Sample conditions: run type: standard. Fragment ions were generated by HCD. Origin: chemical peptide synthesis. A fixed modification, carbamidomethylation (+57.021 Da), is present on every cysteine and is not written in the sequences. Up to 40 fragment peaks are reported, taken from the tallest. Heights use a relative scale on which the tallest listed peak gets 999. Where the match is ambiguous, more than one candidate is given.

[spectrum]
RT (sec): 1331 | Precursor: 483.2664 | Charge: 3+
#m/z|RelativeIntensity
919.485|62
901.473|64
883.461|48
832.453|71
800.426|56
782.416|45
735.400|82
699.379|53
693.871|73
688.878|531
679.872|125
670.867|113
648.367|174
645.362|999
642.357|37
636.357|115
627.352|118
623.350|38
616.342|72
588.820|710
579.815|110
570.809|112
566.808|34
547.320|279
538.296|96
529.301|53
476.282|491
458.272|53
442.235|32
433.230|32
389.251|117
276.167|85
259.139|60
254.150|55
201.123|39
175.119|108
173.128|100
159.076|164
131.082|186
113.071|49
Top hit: ASLTRSPSTASLTR (confident, 99%)
Modified residues: none | Calculated mass: 1446.7791 Da | Bond coverage: 13 of 13 | Observed mass: 1446.777 Da | Stretches of unproven order: none
Peak identities: 131.082 a2, 159.076 b2, 173.128 int(SL-CO), 175.119 y1, 201.123 int(SL), 254.150 b3-H2O, 259.139 y2-NH3, 276.167 y2, 389.251 y3, 442.235 b9-H2O(2+), 458.272 y4-H2O, 476.282 y4, 538.296 y10(2+), 547.320 y5, 579.815 y11-H2O(2+), 588.820 y11(2+), 616.342 b6, 636.357 y12-H2O(2+), 645.362 y12(2+), 648.367 y6, 679.872 y13-H2O(2+), 688.878 y13(2+), 735.400 y7, 782.416 b8-H2O, 800.426 b8, 832.453 y8, 883.461 b9-H2O, 901.473 b9, 919.485 y9